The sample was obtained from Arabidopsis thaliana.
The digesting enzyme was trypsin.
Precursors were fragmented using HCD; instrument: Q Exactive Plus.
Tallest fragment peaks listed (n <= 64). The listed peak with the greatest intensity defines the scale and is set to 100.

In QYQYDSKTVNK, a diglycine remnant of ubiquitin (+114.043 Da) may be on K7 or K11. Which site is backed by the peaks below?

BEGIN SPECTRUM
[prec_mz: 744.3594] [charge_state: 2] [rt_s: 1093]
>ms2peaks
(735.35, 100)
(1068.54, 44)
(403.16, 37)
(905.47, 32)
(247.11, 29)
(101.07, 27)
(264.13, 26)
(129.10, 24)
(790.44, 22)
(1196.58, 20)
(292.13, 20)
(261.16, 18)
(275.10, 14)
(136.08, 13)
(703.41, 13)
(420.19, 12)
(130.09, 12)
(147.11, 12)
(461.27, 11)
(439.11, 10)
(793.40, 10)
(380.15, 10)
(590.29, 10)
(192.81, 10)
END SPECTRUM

The site is K7, that is, QYQYDSK(+114.04)TVNK. y1 at 147.11 and y4 at 461.27: consistent with K7, not with K11.

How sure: firm, 99%
Annotated peaks: a1 = 101.07; y1-H2O = 129.10; y1-NH3 = 130.09; imm Y = 136.08; y1 = 147.11; y2 = 261.16; a2 = 264.13; b2-NH3 = 275.10; b2 = 292.13; b3-NH3 = 403.16; b3 = 420.19; y4 = 461.27; y9-NH3++ = 590.29; y5 = 703.41; precursor-H2O++ = 735.35; y6 = 790.44; y7 = 905.47; y8 = 1068.54; y9 = 1196.58